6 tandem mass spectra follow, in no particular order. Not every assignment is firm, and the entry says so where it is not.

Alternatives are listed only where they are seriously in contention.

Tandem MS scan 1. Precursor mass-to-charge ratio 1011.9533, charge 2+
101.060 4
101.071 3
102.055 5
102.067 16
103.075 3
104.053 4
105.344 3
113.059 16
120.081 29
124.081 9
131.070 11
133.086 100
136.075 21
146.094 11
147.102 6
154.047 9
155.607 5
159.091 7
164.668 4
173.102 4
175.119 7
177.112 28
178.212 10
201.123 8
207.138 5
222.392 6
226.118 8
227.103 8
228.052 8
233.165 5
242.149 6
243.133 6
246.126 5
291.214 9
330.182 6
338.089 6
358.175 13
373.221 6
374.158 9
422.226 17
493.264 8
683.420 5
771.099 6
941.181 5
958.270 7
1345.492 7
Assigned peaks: no assignments
Peptide: no peptide assigned

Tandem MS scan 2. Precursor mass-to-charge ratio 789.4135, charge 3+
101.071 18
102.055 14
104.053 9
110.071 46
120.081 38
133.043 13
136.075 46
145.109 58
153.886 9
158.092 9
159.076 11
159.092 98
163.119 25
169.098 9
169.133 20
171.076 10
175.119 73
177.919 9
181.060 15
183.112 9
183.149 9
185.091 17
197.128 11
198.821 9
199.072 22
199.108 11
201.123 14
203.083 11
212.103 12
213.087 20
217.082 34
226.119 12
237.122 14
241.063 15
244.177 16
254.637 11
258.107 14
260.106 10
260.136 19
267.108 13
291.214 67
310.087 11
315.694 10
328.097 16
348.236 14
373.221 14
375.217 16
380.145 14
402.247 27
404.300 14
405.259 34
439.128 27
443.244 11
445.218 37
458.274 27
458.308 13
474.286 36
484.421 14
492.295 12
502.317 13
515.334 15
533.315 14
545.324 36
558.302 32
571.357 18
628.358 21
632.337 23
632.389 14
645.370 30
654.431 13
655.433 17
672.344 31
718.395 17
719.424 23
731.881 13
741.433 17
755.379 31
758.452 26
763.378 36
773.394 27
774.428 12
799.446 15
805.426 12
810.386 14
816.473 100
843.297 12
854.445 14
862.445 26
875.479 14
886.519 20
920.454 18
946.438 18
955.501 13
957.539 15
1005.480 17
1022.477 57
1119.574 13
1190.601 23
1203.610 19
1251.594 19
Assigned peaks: 291.21 (y1 +K(+144.10)), 405.26 (y2 +N), 533.32 (y3 +Q), 632.39 (y4 +V), 719.42 (y5 +S), 816.47 (y6 +P), 445.22 (b3 +(+144.10)-NDA), 558.30 (b4 +I), 672.34 (b5 +N), 773.39 (b6 +T), 1251.59 (b10), 799.45 (y6-NH3), 755.38 (b6-H2O), 854.45 (b7-H2O), 955.50 (b8-H2O), 380.15 (int(TYD)), 101.07 (imm Q), 136.08 (imm Y), 159.09 (imm W), 145.11 (tag ion)
Peptide: (+144.10)-NDAINTVTYDWIPSVQNK(+144.10) (firm, 98%)
Formula: C100[13C]6H164N26[15N]2O33

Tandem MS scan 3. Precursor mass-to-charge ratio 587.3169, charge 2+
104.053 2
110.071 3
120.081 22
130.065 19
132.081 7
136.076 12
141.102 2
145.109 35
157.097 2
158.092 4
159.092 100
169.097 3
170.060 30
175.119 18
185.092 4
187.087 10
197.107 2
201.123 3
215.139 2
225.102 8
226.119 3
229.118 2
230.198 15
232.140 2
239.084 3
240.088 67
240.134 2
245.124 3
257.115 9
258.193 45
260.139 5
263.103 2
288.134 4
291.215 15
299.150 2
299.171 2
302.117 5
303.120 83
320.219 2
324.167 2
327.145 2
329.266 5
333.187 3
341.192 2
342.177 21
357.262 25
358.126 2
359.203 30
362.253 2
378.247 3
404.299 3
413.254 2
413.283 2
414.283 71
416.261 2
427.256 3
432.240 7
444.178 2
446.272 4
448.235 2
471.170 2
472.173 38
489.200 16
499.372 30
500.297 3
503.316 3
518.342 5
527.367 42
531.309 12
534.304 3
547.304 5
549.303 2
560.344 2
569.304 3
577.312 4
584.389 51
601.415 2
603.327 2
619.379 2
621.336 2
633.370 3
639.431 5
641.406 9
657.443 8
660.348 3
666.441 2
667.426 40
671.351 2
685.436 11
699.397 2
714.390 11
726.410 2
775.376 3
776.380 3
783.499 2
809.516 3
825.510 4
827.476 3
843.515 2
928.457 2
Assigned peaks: no assignments
Peptide: not identified

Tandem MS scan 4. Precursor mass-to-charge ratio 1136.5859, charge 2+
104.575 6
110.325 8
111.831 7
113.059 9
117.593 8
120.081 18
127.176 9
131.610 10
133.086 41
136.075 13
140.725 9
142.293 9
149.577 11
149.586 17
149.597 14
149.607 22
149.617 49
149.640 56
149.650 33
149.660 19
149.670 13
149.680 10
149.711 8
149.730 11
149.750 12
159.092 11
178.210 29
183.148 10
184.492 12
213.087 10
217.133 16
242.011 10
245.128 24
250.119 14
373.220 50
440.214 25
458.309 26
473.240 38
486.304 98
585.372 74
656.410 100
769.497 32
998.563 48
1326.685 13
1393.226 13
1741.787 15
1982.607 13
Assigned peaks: no assignments
Peptide: not identified

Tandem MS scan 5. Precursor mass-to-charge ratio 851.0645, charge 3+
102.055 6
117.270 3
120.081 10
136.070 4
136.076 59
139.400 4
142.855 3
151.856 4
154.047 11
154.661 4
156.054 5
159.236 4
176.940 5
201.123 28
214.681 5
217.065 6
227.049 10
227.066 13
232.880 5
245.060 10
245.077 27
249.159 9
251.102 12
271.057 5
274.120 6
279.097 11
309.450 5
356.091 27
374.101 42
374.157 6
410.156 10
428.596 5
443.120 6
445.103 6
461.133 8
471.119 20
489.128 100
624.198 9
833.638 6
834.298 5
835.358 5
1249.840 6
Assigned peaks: no assignments
Peptide: unknown

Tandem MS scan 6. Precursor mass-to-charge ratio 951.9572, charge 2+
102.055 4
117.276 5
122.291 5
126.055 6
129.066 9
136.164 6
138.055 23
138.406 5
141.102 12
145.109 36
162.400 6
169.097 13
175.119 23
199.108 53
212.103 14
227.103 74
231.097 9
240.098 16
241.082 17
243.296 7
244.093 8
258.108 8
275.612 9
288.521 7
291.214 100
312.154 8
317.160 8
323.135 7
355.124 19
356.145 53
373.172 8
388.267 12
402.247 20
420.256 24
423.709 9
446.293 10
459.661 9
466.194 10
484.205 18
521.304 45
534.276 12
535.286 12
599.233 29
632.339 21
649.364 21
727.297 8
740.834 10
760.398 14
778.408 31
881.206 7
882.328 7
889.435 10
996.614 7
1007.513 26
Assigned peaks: 291.21 (y1 +K(+144.10)), 420.26 (y2 +E), 521.30 (y3 +T), 649.36 (y4 +Q), 778.41 (y5 +E), 1007.51 (y7 +TQ), 402.25 (y2-H2O), 632.34 (y4-NH3), 760.40 (y5-H2O), 889.44 (y6-NH3), 356.15 (int(PEE)), 484.21 (int(PEEQ)), 599.23 (int(PEEQD)), 102.06 (imm E), 145.11 (tag ion)
Peptide: (+42.01)-AAPEEQDLTQEQTEK(+144.10) (good, 90%)
Formula: C76[13C]3H127N20[15N]O33

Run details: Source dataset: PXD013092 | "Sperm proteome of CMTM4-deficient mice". The sample was prepared from Mus musculus. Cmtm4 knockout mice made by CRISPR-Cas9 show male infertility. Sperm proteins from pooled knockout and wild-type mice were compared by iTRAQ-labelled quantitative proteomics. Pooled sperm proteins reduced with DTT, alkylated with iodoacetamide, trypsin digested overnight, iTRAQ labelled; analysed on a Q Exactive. Sample details: material: sperm; itraq mix: Cmtm4 knockout and wild type. The peptides come from proteins digested with trypsin. Recorded on Q Exactive.